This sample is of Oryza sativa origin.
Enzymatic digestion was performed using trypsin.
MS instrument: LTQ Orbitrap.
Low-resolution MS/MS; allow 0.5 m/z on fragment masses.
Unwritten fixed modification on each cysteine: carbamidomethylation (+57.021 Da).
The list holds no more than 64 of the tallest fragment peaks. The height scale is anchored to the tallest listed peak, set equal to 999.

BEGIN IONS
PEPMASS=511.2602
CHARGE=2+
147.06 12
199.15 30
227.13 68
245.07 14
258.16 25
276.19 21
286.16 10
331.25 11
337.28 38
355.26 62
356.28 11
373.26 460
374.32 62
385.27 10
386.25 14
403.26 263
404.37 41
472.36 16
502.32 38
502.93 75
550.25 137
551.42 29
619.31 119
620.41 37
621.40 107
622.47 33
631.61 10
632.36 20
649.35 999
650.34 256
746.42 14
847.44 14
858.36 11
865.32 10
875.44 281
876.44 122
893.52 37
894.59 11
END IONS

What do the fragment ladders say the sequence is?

A precursor at m/z 511.2602 with charge 2+ means a neutral mass of 1020.506 Da.

y series | from C-terminus | start H2O + H+ (19.018):
y2 276.19: +257.17 = maybe A + W, or C(+57.02) + P, or E + K/Q, or R + T; order not shown
y3 373.26: +97.07 = P
y5 619.31: +246.05 = maybe D + M, or F + V, or M(+15.99) + V; order not shown
Difference between MH+ and the last y ion: 402.20 = a gap, not read here

b fragments, read from the N-terminus, starting with one proton (1.007):
b 403.26: +402.25 = a gap, not read here
b 550.25: +146.99 = F
b 649.35: +99.10 = V
b 746.42: +97.07 = P
b 875.44: +129.02 = E
Last b ion to whole peptide (MH+, less water): 128.06 = K/Q

Reading, N- to C-terminus: <402.25>FVPE(K/Q) (unresolved stretches are given as masses).

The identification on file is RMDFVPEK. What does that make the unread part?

- RMD: calculated 402.169, observed 402.25
The peptide's calculated mass is 1020.506 Da.

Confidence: 99%
Annotation: 258.16: y2-18, 276.19: y2, 355.26: y3-18, 373.26: y3, 374.32: y3 M+1, 403.26: b3, 404.37: b3 M+1, 502.32: precursor-18^2+, 550.25: b4, 551.42: b4 M+1, 619.31: y5, 620.41: y5 M+1, 621.40: a5, 632.36: b5-17, 649.35: b5, 650.34: b5 M+1, 746.42: b6, 875.44: b7, 876.44: b7 M+1